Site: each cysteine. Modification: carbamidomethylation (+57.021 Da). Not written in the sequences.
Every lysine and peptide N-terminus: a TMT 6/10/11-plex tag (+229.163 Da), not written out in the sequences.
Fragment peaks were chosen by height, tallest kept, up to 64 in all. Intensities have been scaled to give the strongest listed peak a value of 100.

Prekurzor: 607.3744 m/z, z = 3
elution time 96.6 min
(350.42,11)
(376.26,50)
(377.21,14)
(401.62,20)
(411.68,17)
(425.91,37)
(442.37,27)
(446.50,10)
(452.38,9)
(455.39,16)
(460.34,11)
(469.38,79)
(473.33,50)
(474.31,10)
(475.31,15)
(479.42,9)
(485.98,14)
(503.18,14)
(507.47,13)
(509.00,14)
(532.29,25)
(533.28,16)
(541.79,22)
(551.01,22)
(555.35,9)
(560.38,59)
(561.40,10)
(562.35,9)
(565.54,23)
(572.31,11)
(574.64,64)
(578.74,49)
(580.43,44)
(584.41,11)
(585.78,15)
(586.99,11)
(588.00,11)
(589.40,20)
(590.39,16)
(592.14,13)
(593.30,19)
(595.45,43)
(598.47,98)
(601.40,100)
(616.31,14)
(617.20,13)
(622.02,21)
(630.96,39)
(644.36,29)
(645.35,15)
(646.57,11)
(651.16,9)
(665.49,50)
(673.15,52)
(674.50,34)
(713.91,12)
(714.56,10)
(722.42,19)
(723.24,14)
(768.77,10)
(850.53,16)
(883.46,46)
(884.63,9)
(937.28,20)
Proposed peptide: VSLSPHSPLLSPK (high, 99%)
Mods: only the fixed ones
Molecular formula: C78[13C]8H144N18[15N]2O22
Monoisotopic mass: 1819.0973 Da
Share of listed intensity explained: 48%
Backbone bonds with an ion: 7 of 12
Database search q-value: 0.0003
Taxon: Homo sapiens
Neutral mass: 1819.101 Da
Order not shown by the fragments: V1-S4, P5-H6, P8-L9
Interpreted peaks: 376.26 (y1); 377.21 (y1 iso1); 425.91 (b6++); 442.37 (y6++); 469.38 (b7++); 473.33 (y2); 474.31 (y2 iso1); 485.98 (y7++); 560.38 (y3); 561.40 (y3 iso1); 574.64 (b9++); 601.40 (precursor-H2O+++); 616.31 (b4); 630.96 (b10++); 665.49 (b11-H2O++); 673.15 (y4); 674.50 (b11++); 850.53 (b6); 883.46 (y6); 884.63 (y6 iso1)

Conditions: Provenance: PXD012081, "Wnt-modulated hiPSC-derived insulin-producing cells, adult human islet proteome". This sample is of Homo sapiens origin. Recorded for this sample: run type: fraction series; material: hiPSC-derived pancreatic endocrine cells and adult pancreatic islets (mixed in TMT pool); extract: basic pH reversed-phase peptide fraction. The peptides come from proteins digested with trypsin. Instrument: Orbitrap Fusion (fragmentation by CID). MS2 resolution: low (0.5 m/z tolerance).